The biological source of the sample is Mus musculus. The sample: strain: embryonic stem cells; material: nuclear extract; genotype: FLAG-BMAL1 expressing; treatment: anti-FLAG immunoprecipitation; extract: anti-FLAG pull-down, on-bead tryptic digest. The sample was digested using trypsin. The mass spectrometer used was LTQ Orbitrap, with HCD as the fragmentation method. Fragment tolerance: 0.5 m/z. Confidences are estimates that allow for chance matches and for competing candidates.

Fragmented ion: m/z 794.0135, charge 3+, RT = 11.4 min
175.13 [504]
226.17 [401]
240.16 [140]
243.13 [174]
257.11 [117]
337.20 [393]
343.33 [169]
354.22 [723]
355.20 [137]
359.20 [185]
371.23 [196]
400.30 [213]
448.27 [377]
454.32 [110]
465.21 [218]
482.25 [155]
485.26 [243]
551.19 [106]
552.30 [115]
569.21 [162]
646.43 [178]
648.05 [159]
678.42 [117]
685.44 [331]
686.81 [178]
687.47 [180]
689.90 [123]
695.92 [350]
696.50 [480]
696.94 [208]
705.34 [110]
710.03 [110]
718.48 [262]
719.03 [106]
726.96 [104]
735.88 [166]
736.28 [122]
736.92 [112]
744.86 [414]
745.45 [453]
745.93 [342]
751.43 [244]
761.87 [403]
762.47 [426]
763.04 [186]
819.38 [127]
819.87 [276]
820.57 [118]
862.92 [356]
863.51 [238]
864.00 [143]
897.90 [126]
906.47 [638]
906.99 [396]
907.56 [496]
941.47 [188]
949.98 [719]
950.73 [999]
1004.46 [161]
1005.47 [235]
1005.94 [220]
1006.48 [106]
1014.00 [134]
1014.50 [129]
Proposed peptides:
#1 [-17.0265]-QNQQSSSDSGSSSTSEDERPKR (99%)
Modifications: cyclisation to pyroglutamate on the N-terminus
Chemical formula: C90H146N32O44
Calculated mass: 2379.0171 Da
Precursor mass error: +0.7 ppm
Cleavages seen: 13 of 21
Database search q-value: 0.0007
From protein: Serine/arginine repetitive matrix protein 1 (Srrm1, Q52KI8)
Position in protein: 486-507
Precursor neutral mass: 2379.019 Da
Order taken from the database: Q1-N2, S12-D17, E18-R19, P20-K21
Peak annotations: 354.22 [b3], 949.98 [y18++], 906.47 [y17++], 175.13 [y1], 761.87 [y14++], 226.17 [b2], 337.20 [b3-NH3], 862.92 [y16++], 685.44 [y5], 819.87 [y15++], 718.48 [y13++], 465.21 [b4-NH3 or y7++], 400.30 [y3], 646.43 [y11++], 343.33 [y5++], 569.21 [b5], 482.25 [b4], 355.20 [b3 13C], 1014.00 [y19++], 689.90 [y12++], 736.28 [b21+++], 552.30 [b5-NH3], 551.19 [b5-H2O]